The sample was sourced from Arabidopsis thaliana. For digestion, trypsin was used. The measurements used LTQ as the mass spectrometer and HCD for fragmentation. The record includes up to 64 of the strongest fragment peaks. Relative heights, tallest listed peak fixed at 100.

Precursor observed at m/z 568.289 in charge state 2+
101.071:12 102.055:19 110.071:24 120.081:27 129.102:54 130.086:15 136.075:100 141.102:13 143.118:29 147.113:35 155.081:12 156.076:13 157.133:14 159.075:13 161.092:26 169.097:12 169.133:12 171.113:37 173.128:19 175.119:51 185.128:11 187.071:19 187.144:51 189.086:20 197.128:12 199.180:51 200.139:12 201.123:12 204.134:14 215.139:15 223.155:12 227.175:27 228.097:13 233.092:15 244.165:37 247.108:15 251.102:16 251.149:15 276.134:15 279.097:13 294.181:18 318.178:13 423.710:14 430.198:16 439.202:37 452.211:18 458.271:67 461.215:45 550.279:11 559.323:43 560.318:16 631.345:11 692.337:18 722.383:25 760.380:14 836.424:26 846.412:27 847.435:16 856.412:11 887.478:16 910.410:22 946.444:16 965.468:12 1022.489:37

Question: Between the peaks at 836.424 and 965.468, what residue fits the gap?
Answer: Gap 129.044: glutamate (E), residue mass 129.043.

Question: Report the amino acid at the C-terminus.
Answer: The residue is arginine (R).

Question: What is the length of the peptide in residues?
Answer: 10 residues in total.

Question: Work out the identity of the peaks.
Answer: 102.055 is immonium E, 136.075 is immonium Y, 143.118 is a2, 171.113 is b2, 175.119 is y1, 458.271 is y4, 559.323 is y5, 722.383 is y6, 836.424 is y7, 965.468 is y8, 1022.489 is y9

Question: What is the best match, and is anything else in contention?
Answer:
1. IGENYTPSVR, 0.99

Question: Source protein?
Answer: Beta-galactosidase 13 (BGAL13, Q9SCU9), residues 731 to 740; it is shared, with other genes numbering 3.

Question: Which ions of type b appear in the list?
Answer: b2.